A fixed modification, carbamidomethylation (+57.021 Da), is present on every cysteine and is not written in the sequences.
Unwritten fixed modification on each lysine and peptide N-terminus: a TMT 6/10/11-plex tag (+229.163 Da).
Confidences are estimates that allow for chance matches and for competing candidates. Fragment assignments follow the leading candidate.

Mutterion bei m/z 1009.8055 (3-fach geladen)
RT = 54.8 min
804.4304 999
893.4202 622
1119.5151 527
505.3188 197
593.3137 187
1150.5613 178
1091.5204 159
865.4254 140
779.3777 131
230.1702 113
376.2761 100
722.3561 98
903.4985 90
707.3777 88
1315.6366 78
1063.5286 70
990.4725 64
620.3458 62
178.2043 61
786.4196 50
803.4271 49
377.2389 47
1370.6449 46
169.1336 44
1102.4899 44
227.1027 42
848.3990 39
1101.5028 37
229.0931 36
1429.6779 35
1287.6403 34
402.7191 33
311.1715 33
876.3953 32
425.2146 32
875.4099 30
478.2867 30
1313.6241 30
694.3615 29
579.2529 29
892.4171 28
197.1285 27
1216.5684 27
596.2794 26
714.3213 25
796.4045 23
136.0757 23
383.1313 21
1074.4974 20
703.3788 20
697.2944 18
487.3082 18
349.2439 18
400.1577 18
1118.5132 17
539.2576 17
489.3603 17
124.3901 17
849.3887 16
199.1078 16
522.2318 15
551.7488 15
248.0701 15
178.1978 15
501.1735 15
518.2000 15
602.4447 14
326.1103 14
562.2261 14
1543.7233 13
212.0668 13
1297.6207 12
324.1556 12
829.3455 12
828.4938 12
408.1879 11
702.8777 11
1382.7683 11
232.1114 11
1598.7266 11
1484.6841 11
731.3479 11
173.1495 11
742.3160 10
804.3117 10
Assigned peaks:
- y1 +K, 376.2761
- y2 +E, 505.3188
- y3 +D, 620.3458
- y4 +S, 707.3777
- y5 +P, 804.4304
- y5 2+, 402.7191
- y6 +V, 903.4985
- y7 +C, 1063.5286
- y8 +S, 1150.5613
- y9 +Y, 1313.6241
- y10 +G, 1370.6449
- y11 +N, 1484.6841
- y12 +N, 1598.7266
- b1 +F, 377.2389
- b2 +T, 478.2867
- b3 +D, 593.3137
- b4 +E, 722.3561
- b5 +G, 779.3777
- b6 +N, 893.4202
- b7 +P, 990.4725
- b8 +E, 1119.5151
- b9 +P, 1216.5684
- b10 +V, 1315.6366
- b11 +N, 1429.6779
- b12 +N, 1543.7233
- y2-H2O, 487.3082
- y5-H2O, 786.4196
- b6-H2O, 875.4099
- b6-NH3, 876.3953
- b8-H2O, 1101.5028
- b8-NH3, 1102.4899
- b10-H2O, 1297.6207
- a1, 349.2439
- a4, 694.3615
- a6, 865.4254
- a8, 1091.5204
- a10, 1287.6403
- int PV-CO, 169.1336
- int PV, 197.1285
- int PE-CO, 199.1078
- int PE, 227.1027
- int NN, 229.0931
- int SC, 248.0701
- int PVN, 311.1715
- int PEP, 324.1556
- int NNNG, 400.1577
- int PVNN, 425.2146
- int PVNNN, 539.2576
- int PVNNNG, 596.2794
- imm(Y), 136.0757
- intact tag, 230.1702
Top hit: FTDEGNPEPVNNNGYSCVPSDEK
Posterior probability: 0.99
Modifications: only the fixed ones
Calculated monoisotopic mass: 3026.3969 Da
Precursor error: -0.7 ppm
Explained intensity: 88%
Bonds covered: 22 of 22
From protein: Solute carrier organic anion transporter family member 1B2 (Slco1b2, Q9JJL3)
Protein positions: 661-683
Taxon: Mus musculus

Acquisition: The material is from Mus musculus. The proteins had been digested by trypsin. Fragmentation by HCD; spectra measured on Orbitrap Fusion Lumos.